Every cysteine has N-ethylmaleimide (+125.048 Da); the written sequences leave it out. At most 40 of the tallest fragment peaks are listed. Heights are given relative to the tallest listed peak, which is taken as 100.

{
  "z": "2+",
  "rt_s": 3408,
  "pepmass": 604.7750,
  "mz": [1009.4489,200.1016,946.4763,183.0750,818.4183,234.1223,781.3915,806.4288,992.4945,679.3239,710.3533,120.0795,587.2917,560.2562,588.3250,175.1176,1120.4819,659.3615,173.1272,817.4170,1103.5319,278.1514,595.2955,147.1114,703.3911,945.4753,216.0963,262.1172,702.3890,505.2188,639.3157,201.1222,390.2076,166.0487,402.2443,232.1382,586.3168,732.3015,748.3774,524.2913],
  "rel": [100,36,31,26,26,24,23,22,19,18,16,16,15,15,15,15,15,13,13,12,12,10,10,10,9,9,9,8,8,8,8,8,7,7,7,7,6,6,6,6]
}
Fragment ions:
m/z 147.1114: y1+ +K
m/z 278.1514: y2+ +M
m/z 524.2913: y4+ +FV
m/z 639.3157: y5+ +D
m/z 710.3533: y6+ +A
m/z 781.3915: y7+ +A
m/z 1009.4489: y8+ +C
m/z 505.2188: y8++
m/z 200.1016: b2+ +AQ
m/z 1120.4819: y9-NH3+
m/z 560.2562: y9-H2O++
m/z 183.0750: b2-NH3+
m/z 120.0795: Imm-F
Candidate sequences: {"AQCAADFVMK": "secure, 99%"}
Modifications: only the fixed ones
Chemical formula: C52H81N13O16S2
Precursor mass error: -0.9 ppm
Bond coverage: 7 of 9
Neutral mass: 1207.535 Da

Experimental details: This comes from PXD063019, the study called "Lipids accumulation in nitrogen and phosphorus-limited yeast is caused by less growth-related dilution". The study covers Yarrowia lipolytica and Rhodotorula toruloides. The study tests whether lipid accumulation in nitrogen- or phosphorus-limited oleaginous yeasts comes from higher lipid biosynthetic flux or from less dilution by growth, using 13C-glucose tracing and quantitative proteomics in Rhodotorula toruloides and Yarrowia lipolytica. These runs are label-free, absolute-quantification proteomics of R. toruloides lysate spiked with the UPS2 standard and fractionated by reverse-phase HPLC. Conditions of this sample: strain: IFO0880; material: cells; method: label-free data-dependent acquisition, Orbitrap Fusion Lumos. Peptides were produced with trypsin as the protease. The fragments were produced by HCD.